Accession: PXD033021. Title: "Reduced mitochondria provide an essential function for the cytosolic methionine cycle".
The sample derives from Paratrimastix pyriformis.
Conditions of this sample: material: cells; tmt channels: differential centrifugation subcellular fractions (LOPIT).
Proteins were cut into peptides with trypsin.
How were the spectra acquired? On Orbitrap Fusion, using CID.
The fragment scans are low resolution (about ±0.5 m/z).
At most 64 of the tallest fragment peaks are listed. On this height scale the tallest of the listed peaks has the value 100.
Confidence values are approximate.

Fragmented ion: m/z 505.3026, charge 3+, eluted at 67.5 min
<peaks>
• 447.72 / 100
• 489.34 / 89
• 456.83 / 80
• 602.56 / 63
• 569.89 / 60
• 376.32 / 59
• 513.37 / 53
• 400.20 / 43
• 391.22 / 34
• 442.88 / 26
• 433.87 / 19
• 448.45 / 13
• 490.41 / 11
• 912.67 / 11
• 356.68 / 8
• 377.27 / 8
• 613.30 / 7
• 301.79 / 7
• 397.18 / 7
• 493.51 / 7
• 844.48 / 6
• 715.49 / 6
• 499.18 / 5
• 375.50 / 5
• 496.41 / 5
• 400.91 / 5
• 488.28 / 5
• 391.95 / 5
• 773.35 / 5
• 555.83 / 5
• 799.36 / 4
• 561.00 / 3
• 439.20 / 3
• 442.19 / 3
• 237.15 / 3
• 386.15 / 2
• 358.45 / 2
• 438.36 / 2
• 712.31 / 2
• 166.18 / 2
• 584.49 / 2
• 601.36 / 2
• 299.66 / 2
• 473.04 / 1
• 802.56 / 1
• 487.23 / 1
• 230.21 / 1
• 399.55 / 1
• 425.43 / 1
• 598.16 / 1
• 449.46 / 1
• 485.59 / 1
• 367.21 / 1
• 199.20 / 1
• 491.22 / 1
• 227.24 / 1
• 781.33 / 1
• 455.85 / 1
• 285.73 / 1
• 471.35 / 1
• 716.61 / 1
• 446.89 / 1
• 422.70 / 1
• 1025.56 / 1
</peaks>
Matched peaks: y1 (376.32) | y2 (489.34) | y3 (602.56) | y3++ (301.79) | y4 (715.49) | b4++ (356.68) | b5 (799.36) | b5++ (400.20) | b6 (912.67) | b6++ (456.83) | b7++ (513.37) | b8++ (569.89) | b5-H2O++ (391.22) | b6-H2O++ (447.72) | b8-H2O++ (561.00) | y1 isotope (377.27) | y2 isotope (490.41) | y4 isotope (716.61)
Sequence: (tmt)-HAC(cam)NSLLLK(tmt)
ID confidence: 99%
Alternative assignments: n/a
Chemical formula: C61[13C]8H118N16[15N]2O17S
Protein match: phosphopyruvate hydratase (PAPYR_1396, A0SNX4)
Residues: 339-347
Protein's organism: Paratrimastix pyriformis
Precursor neutral mass: 1512.886 Da
Order not shown by the fragments: H1-N4